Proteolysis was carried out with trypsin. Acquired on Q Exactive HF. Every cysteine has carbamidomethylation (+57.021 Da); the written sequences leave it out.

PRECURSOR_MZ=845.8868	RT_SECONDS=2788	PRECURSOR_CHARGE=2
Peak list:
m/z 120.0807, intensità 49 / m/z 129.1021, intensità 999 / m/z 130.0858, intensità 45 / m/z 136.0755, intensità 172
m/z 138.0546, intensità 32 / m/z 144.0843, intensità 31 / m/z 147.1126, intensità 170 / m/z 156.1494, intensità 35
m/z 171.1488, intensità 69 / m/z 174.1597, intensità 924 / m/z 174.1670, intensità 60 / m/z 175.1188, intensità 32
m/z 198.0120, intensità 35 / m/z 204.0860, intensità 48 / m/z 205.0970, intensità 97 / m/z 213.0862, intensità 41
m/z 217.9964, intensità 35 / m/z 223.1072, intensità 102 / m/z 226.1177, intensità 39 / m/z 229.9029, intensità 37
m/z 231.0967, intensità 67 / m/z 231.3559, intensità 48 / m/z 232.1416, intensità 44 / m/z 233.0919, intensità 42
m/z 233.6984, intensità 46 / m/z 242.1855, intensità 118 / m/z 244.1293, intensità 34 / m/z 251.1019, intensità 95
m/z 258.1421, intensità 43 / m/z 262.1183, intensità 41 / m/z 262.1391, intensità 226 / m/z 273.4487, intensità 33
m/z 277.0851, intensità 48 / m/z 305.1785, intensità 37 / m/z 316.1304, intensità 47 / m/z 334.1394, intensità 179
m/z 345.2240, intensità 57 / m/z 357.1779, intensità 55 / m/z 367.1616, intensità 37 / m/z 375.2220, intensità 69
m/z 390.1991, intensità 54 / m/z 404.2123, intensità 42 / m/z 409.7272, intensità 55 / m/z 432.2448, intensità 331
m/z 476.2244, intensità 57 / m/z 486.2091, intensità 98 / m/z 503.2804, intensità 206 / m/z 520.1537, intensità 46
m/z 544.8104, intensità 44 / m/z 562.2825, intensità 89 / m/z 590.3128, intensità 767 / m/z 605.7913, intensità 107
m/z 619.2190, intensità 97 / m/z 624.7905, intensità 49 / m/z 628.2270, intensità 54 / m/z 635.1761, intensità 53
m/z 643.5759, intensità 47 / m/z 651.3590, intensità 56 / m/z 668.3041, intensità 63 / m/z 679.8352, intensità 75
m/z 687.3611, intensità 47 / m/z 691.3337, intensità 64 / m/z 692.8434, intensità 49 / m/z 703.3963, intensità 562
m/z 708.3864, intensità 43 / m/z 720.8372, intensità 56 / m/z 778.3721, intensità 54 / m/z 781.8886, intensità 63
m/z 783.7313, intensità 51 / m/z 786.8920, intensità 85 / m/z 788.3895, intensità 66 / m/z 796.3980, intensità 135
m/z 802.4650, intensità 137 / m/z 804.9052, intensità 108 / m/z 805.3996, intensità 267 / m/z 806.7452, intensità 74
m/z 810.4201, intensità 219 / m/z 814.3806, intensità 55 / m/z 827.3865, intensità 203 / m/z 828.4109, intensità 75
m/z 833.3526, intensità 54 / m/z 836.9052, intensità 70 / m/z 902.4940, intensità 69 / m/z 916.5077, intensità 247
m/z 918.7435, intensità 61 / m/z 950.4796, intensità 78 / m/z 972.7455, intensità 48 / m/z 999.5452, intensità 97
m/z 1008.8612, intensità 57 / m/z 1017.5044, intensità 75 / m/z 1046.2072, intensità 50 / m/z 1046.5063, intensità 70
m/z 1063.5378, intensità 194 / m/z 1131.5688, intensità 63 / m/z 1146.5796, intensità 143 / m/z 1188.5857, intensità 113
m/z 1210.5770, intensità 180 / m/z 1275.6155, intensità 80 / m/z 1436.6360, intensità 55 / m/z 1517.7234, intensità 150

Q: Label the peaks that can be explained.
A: 147.11 [y1]; 262.14 [y2]; 375.22 [y3]; 432.24 [y4]; 503.28 [y5]; 590.31 [y6]; 703.40 [y7]; 802.47 [y8]; 916.51 [y9]; 1063.54 [y10]; 1210.58 [y11]; 605.79 [y11(2+)]; 720.84 [y13(2+)]; 251.10 [b2]; 628.23 [b5]; 129.10 [y1-18]; 130.09 [y1-17]; 244.13 [y2-18]; 999.55 [y10-64]; 1046.51 [y10-17]; 1146.58 [y11-64]; 1275.62 [y12-64]; 233.09 [b2-18]; 334.14 [b3-18]; 223.11 [a2]; 357.18 [int(AGLD)]; 136.08 [immonium Y]

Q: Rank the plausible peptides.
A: YSTEM(+15.99)M(+15.99)NVISAGLDK (confidence 0.99)